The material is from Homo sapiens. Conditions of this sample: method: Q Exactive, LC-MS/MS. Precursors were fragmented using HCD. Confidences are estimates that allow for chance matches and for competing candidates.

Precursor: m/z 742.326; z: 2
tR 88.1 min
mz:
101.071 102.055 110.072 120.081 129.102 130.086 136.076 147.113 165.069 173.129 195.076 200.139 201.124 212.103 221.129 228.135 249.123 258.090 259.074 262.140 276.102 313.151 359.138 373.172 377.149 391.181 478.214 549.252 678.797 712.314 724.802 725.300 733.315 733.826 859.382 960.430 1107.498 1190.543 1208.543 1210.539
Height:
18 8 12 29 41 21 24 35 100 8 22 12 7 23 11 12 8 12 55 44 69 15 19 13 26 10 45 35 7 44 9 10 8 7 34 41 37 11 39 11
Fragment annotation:
- y1 +K, 147.11
- y2 +D, 262.14
- y3 +E, 391.18
- y4 +S, 478.21
- y5 +A, 549.25
- y6 +Y, 712.31
- y7 +F, 859.38
- y8 +T, 960.43
- y9 +F, 1107.50
- y10 +T, 1208.54
- b2 +M(+15.99)Q, 276.10
- b3 +T, 377.15
- y1-H2O, 129.10
- y1-NH3, 130.09
- y3-H2O, 373.17
- y10-H2O, 1190.54
- b2-CH4SO, 212.10
- b2-H2O, 258.09
- b2-NH3, 259.07
- b3-CH4SO, 313.15
- b3-H2O, 359.14
- p-H2O++, 733.32
- int(TF-CO), 221.13
- int(TF), 249.12
- imm Q, 101.07
- imm E, 102.06
- imm F, 120.08
- imm Y, 136.08
Call: M(+15.99)QTFTFYASEDK (0.99)
Modifications: oxidation on M1; Monoisotopic mass: 1482.6337 Da; Matched intensity: 78%; Backbone bonds with an ion: 10 of 11; Source protein: Betaine--homocysteine S-methyltransferase 1 (BHMT, Q93088); Species: Homo sapiens; Observed mass: 1482.637 Da; Order taken from the database: M1-Q2